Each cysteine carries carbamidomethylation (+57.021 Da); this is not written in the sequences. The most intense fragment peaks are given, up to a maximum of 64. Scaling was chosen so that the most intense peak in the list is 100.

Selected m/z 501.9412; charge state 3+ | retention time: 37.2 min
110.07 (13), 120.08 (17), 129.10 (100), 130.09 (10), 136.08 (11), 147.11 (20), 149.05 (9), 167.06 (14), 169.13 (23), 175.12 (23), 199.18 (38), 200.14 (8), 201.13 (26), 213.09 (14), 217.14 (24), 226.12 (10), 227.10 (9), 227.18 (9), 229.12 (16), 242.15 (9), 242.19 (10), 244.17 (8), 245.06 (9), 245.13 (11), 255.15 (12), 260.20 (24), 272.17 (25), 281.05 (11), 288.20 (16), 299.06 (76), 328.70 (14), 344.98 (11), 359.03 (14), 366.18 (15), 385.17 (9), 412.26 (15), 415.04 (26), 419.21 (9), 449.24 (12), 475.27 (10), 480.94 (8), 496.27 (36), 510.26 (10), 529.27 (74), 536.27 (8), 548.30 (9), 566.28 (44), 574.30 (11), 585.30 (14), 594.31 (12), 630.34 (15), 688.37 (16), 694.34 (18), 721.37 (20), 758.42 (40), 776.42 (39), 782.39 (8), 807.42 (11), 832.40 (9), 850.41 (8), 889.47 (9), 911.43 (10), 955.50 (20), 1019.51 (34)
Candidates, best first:
1. KDIKPDLQFM(ox)PR (0.99)
Mods: oxidation on M10 | Elemental formula: C67H110N18O19S | Share of listed intensity explained: 26% | Organism: Homo sapiens | Residues whose order the peaks leave open: D2-I3, P5-D6
Fragment ions: F immonium 120.08 | y1 175.12 | b2-H2O 226.12 | b2-NH3 227.10 | y2-NH3 255.15 | y2 272.17 | y3 419.21 | precursor-NH3+++ 496.27 | y8++ 510.26 | y4 566.28 | y9++ 574.30 | y5-CH4SO 630.34 | y11++ 688.37 | y5 694.34 | y6 807.42 | y8-CH4SO 955.50 | y8 1019.51

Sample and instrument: Organism: Homo sapiens. The protein sample was treated with trypsin for digestion. Peptides were fragmented with HCD.